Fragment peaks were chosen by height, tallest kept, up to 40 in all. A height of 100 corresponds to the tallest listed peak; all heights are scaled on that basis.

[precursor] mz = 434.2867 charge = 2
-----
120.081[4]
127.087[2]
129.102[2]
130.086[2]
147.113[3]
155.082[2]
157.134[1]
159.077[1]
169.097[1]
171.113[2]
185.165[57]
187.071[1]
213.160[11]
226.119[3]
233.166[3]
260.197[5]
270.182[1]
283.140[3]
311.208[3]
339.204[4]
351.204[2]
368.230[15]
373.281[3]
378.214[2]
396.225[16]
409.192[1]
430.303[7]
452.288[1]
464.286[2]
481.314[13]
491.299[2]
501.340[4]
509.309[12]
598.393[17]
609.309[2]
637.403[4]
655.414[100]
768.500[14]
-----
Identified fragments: [(127.087, "int GP-28"), (129.102, "y1-18"), (130.086, "y1-17"), (147.113, "y1"), (155.082, "int GP"), (169.097, "int PA"), (171.113, "int IG"), (185.165, "a2"), (213.160, "b2"), (226.119, "int GPA"), (260.197, "y2"), (270.182, "b3"), (283.140, "int GPAG"), (339.204, "int IGPA"), (373.281, "y3"), (430.303, "y4"), (452.288, "int PAGLL"), (501.340, "y5"), (598.393, "y6"), (655.414, "y7"), (768.500, "y8")]
First choice: VIGPAGLLK (confidence 0.99)
Modifications: none; Molecular formula: C41H74N10O10; Calculated monoisotopic mass: 866.5589 Da; Cleavages seen: 8 of 8; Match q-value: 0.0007

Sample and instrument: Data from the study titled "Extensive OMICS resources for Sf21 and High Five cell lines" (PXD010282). The study's record names Spodoptera frugiperda and Trichoplusia ni. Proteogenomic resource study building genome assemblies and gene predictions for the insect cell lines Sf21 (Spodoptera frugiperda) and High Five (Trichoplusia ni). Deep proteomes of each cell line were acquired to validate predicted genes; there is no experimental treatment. Recorded for this sample: strain: High Five; material: cells; extract: tryptic peptides, high pH reversed-phase prefractionated; method: MaxQuant Andromeda peak list, HCD FTMS. The protein sample was treated with trypsin for digestion. Peaks come from MaxQuant's processed lists, in which most multiply charged fragments are given as 1+.